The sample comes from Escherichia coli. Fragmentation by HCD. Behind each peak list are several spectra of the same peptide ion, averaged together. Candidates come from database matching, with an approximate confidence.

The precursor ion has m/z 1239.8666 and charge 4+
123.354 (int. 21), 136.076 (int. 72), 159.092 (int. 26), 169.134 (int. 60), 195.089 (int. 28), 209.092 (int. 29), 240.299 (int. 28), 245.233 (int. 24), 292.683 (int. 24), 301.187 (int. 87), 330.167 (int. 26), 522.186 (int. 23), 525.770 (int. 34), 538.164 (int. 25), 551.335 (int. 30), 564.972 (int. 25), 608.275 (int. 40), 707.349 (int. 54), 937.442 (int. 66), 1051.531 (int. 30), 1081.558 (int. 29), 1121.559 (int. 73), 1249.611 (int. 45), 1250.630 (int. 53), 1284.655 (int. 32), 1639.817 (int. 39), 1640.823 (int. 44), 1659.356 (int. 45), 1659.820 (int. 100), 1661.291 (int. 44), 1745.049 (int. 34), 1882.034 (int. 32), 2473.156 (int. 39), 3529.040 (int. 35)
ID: GHGQEVVETLAQYAGVPVWNGLTNEFHPTQLLADLMTMQEHLPGK, probability 0.90
Mods: none
Formula: C221H339N59O67S2
Calculated mass: 4955.4375 Da
Cleavages seen: 11 of 44
Species: Escherichia coli
Peak identities: Imm-Y at 136.076; Imm-W at 159.092; b2 at 195.089; y3 at 301.187; int. VET at 330.167; b10 2+ at 525.770; y5 at 551.335; b6 at 608.275; b7 at 707.349; b9 at 937.442; b11 at 1121.559; b12 at 1249.611; b12 isotope at 1250.630; y11 at 1284.655; b16 at 1639.817; b16 isotope at 1640.823; y29 2+ at 1659.356